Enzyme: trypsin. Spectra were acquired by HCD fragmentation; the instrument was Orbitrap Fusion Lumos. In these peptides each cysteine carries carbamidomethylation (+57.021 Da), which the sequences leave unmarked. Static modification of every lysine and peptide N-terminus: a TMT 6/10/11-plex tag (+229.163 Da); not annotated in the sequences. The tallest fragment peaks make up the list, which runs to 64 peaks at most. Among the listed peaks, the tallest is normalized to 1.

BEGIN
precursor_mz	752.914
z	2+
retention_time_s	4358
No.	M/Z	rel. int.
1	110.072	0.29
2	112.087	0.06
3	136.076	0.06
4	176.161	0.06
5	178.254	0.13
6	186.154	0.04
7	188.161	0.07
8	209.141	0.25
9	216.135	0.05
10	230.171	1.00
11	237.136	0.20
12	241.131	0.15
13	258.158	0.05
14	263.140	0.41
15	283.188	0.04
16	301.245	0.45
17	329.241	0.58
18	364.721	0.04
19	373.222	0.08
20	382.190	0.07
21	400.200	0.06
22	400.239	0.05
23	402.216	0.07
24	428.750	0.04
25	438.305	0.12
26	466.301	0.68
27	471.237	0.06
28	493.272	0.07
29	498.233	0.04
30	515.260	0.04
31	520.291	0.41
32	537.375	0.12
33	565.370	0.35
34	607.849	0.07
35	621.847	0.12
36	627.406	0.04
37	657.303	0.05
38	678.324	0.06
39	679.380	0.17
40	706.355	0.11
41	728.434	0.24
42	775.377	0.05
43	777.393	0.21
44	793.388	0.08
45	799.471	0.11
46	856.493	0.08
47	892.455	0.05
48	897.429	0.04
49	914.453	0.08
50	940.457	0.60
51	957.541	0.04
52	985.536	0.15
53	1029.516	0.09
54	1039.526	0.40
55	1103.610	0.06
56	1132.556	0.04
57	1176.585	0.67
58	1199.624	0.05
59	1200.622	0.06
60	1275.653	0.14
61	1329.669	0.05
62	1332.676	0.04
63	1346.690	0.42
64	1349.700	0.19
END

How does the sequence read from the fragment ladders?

Neutral precursor mass: 1503.813 Da, from m/z 752.914 at charge 2+.

y series from the C-terminal end, starting value H2O + H+ (19.018):
y2 263.140: +244.122 = maybe F + P, or L/I + M; order not shown
y4 520.291: +257.151 = maybe R + T; order not shown
y(n) 706.355: +186.064 = maybe W, or A + D, or E + G; order not shown
y(n) 777.393: +71.038 = A
y(n) 940.457: +163.064 = Y
y(n) 1039.526: +99.069 = V
y(n) 1176.585: +137.059 = H
From the final y ion to the whole peptide (MH+): 328.24 = V with the terminal +229.16

Reading the b ions from the N-terminus, with a proton (1.007) as the start:
b1 329.241: +328.234 = V with the terminal +229.16
b2 466.301: +137.060 = H
b3 565.370: +99.069 = V
b4 728.434: +163.064 = Y
b5 799.471: +71.037 = A
b6 856.493: +57.022 = G
b7 985.536: +129.043 = E

That gives VHVYAGE<257.151><244.122>; these steps do not settle the rest.

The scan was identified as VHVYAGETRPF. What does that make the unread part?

The gap of 257.151 is TR, calculated 257.149.
The gap of 244.122 is PF, calculated 244.121.
Total: 1503.804 Da calculated, 1503.813 Da from the precursor.

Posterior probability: 99%
Matched peaks: {"263.140": "y(2)", "520.291": "y(4)", "706.355": "y(6)", "777.393": "y(7)", "940.457": "y(8)", "1039.526": "y(9)", "1176.585": "y(10)", "329.241": "b(1)", "466.301": "b(2)", "565.370": "b(3)", "728.434": "b(4)", "799.471": "b(5)", "400.239": "b(5)++", "856.493": "b(6)", "428.750": "b(6)++", "985.536": "b(7)", "493.272": "b(7)++", "621.847": "b(9)++", "402.216": "y(3)-NH3", "301.245": "a(1)", "438.305": "a(2)", "537.375": "a(3)", "957.541": "a(7)", "209.141": "internal-HV-CO", "237.136": "internal-HV", "258.158": "internal-TR", "400.200": "internal-HVY", "471.237": "internal-HVYA", "110.072": "immonium H", "112.087": "immonium R-NH3", "136.076": "immonium Y", "230.171": "cleaved tag"}